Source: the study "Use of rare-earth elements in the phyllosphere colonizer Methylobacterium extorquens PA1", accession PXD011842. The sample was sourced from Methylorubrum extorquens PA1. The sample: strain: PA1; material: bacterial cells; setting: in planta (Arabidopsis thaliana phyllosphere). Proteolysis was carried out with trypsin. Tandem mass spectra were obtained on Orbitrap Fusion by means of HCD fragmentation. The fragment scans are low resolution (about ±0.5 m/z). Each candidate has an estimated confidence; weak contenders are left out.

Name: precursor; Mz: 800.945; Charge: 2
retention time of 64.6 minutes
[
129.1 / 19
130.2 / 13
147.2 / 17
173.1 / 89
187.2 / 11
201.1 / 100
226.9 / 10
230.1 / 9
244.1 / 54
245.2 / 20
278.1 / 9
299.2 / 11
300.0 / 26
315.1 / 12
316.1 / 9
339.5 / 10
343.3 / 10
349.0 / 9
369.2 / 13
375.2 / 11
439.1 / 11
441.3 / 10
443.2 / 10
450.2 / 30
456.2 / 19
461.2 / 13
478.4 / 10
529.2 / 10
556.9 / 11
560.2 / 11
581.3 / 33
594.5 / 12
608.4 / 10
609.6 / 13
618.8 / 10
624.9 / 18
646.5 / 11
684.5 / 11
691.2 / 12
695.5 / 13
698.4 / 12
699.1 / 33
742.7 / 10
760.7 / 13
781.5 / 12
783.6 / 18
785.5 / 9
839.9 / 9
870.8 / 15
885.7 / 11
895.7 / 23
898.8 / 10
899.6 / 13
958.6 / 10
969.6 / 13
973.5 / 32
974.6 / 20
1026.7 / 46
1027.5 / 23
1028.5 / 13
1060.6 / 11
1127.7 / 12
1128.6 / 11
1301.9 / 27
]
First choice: TVVSSTGALELAEVPK
Conf.: confident, 99%
Formula: C70H121N17O25
Monoisotopic mass: 1599.8720 Da
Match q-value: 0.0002
Measured neutral mass: 1599.875 Da
Stretches of unproven order: T1-V2, E10-E13
Assigned peaks: 129.1 [y1-H2O]; 147.2 [y1]; 173.1 [a2]; 201.1 [b2]; 244.1 [y2]; 300.0 [b3]; 343.3 [y3]; 369.2 [b4-H2O]; 450.2 [y8²⁺]; 456.2 [b5-H2O]; 785.5 [y7]; 898.8 [y8]; 969.6 [y9]; 1026.7 [y10]; 1027.5 [y10 iso1]; 1127.7 [y11]; 1301.9 [y13]